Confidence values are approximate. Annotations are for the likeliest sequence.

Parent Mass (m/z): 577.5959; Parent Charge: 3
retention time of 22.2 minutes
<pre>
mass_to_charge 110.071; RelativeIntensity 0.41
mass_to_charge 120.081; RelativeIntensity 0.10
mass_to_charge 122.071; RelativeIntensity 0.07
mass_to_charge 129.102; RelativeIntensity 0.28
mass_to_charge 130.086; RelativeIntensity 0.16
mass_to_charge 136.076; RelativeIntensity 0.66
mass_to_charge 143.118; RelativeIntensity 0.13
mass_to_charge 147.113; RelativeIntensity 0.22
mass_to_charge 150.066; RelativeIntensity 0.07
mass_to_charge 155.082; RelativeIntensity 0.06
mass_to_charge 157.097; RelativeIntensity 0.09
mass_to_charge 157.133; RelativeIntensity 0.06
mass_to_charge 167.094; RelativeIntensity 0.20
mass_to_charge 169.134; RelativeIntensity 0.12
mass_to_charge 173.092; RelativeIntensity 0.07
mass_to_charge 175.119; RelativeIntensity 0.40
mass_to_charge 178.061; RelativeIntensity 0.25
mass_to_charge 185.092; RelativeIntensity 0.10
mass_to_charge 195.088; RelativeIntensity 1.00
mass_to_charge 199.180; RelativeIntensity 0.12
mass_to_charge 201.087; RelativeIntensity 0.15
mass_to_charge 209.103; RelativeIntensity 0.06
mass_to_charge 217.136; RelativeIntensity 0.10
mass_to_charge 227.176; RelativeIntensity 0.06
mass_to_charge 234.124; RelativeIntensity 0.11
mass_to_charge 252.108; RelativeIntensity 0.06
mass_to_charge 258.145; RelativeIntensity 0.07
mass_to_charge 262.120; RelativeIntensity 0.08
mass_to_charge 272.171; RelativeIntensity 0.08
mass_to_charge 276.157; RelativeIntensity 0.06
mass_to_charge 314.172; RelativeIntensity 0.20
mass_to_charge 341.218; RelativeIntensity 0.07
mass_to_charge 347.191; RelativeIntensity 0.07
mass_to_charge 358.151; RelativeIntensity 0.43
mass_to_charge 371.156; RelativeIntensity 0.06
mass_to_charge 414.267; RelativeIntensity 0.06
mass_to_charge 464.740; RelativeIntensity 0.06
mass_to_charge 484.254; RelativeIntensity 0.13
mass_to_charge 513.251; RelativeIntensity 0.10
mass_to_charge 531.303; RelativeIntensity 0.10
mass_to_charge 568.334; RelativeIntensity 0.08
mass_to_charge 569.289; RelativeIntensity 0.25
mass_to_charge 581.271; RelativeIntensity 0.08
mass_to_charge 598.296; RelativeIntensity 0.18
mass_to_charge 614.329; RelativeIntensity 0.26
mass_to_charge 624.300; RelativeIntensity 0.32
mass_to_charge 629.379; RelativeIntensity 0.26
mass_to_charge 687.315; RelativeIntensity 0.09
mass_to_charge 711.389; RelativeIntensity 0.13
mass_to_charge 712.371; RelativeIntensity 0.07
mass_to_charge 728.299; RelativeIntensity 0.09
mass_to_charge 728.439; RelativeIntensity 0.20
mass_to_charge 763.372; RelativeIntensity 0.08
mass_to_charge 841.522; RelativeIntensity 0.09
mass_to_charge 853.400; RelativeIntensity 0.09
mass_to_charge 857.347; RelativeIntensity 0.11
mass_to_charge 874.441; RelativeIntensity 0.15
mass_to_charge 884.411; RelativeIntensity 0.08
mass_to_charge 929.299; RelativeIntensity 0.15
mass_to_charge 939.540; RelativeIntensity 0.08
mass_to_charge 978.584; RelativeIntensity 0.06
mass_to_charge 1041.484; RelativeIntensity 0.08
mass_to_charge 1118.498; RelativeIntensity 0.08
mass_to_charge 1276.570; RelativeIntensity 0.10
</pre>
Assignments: imm(H) at 110.071, y(1)-H2O at 129.102, y(1)-NH3 at 130.086, imm(Y) at 136.076, y(1) at 147.113, int PS-CO at 157.097, a(2) at 167.094, int AE-CO at 173.092, int PS at 185.092, b(2) at 195.088, int AE at 201.087, int HA at 209.103, int NH at 252.108, y(2)-H2O at 258.145, y(2) at 276.157, y(3) at 347.191, b(3) at 358.151, int PSAD at 371.156, y(4) at 484.254, y(5)-NH3 at 581.271, y(5) at 598.296, y(12)^2 at 687.315, y(6) at 711.389, b(7) at 728.299, b(8) at 857.347, y(7) at 874.441, y(9) at 1118.498, y(11) at 1276.570
ID: GHYPSADEYLNHAEK
Estimated probability: 0.99
PTMs: none
Chemical formula: C76H107N21O26
Theoretical neutral mass: 1729.7696 Da
Precursor mass error: -2.2 ppm
Matched intensity: 54%
Bonds covered: 12 of 14
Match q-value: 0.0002
Residues whose order the peaks leave open: G1-H2, S5-A6

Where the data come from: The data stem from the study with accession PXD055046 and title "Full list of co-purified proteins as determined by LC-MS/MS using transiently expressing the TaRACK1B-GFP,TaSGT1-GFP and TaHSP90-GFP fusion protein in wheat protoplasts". Derived from Triticum aestivum. GFP-tagged wheat proteins TaRACK1B, TaSGT1 and TaHSP90 were transiently expressed in wheat protoplasts and immunoprecipitated to identify their co-purifying interacting proteins by LC-MS/MS. Each run holds the pull-down of one bait protein. Recorded for this sample: material: protoplasts; genotype: transient expression of TaSGT1-GFP; treatment: bait TaSGT1-GFP; time: 16 h after transfection; extract: immunoprecipitation eluate. The sample was digested using trypsin. Dissociation method: HCD.